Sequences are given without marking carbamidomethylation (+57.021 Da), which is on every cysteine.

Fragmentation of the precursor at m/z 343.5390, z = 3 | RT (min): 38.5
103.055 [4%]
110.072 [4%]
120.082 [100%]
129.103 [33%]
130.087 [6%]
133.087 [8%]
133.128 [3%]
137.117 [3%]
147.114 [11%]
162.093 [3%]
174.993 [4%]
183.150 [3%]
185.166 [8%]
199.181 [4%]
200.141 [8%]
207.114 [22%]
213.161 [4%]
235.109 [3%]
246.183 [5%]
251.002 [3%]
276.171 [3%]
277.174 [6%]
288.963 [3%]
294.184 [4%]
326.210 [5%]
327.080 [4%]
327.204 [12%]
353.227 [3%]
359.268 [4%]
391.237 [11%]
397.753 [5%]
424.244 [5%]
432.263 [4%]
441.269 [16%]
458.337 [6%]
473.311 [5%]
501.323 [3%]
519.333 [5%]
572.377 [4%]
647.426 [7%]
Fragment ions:
147.114 → y1
294.184 → y2
391.237 → y3
519.333 → y4
647.426 → y5
397.753 → y6++
441.269 → y7++
235.109 → b2
129.103 → y1-H2O
130.087 → y1-NH3
276.171 → y2-H2O
501.323 → y4-H2O
432.263 → y7-H2O++
207.114 → a2
120.082 → imm(F)
Likeliest peptide: FSFKKPFK
Est. probability: 0.99
Precursor mass error: +9.4 ppm
Explained intensity: 66%
Protein's organism: Homo sapiens
Measured neutral mass: 1027.595 Da
Stretches of unproven order: none

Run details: Sample organism: Homo sapiens. Recorded for this sample: extract: whole proteome; method: triplex SILAC (light/medium/heavy), basic reversed-phase fractionation, Q Exactive; silac mix: light DMSO, medium lenalidomide 1 uM, heavy lenalidomide 10 uM; fraction: 24. Peptides were produced with trypsin as the protease. Fragmented by HCD.